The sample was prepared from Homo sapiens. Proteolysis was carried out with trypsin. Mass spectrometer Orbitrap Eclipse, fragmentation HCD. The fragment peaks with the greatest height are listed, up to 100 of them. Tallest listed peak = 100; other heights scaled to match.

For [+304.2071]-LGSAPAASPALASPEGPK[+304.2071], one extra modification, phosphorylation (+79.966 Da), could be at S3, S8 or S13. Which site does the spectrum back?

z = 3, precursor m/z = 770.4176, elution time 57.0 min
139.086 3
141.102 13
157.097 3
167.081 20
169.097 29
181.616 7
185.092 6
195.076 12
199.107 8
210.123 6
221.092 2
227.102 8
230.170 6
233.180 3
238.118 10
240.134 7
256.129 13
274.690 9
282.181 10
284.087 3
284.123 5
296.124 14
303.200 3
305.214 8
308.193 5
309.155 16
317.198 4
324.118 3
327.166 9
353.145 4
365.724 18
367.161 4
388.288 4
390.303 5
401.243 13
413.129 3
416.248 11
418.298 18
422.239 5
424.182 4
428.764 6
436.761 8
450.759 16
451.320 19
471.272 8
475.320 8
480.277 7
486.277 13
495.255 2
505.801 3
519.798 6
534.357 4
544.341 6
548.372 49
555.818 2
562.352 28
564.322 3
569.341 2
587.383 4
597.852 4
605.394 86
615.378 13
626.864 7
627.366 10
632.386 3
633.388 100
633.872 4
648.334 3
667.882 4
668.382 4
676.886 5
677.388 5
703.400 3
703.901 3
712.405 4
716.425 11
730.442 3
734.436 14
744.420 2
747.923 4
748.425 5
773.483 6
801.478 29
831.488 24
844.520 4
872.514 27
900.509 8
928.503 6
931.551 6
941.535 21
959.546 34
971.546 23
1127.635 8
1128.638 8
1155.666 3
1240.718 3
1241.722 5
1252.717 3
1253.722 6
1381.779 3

S13, not S8, is consistent with b8 at 959.546, b10 at 1127.635 and b11 at 1240.718. The evidence from b4 at 633.388, b6 at 801.478 and b8 at 959.546 fits S13 and not S3. The peptide is [+304.2071]-LGSAPAASPALAS[+79.9663]PEGPK[+304.2071]; the site is S13.

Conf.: near certain, 99%
Ion assignments: 633.388 b4; 605.394 y3; 548.372 y2; 959.546 b8; 169.097 AP internal; 801.478 b6; 562.352 b3; 872.514 b7; 831.488 y5; 971.546 y7-H3PO4; 941.535 b8-H2O; 167.081 SP-H2O internal; 451.320 y1; 418.298 b1; 450.759 y6-H3PO4 2+; 734.436 y4; 141.102 AP-CO internal; 256.129 SAP internal; 486.277 y7-H3PO4 2+; 615.378 b4-H2O; 716.425 y4-H2O; 416.248 y5 2+; 282.181 PAL internal; 627.366 y10-H3PO4 2+ M+1; 238.118 SAP-H2O internal; 327.166 SAPA internal; 274.690 y2 2+; 305.214 whole tag; 1128.638 b10 M+1; 475.320 b2; 900.509 y6-H3PO4; 1127.635 b10; 199.107 PE-CO internal; 227.102 PE internal; 240.134 APA internal; 626.864 y10-H3PO4 2+; 185.092 SP internal; 544.341 b3-H2O; 773.483 a6; 931.551 a8; 284.123 PEG internal; 390.303 a1; 1241.722 b11 M+1; 587.383 y3-H2O; 844.520 a7; 534.357 a3; 1252.717 y10-H3PO4; 1240.718 b11; 157.097 SP-CO internal; 303.200 y3 2+; 1155.666 y9-H3PO4; 730.442 b5; 495.255 PAASPA internal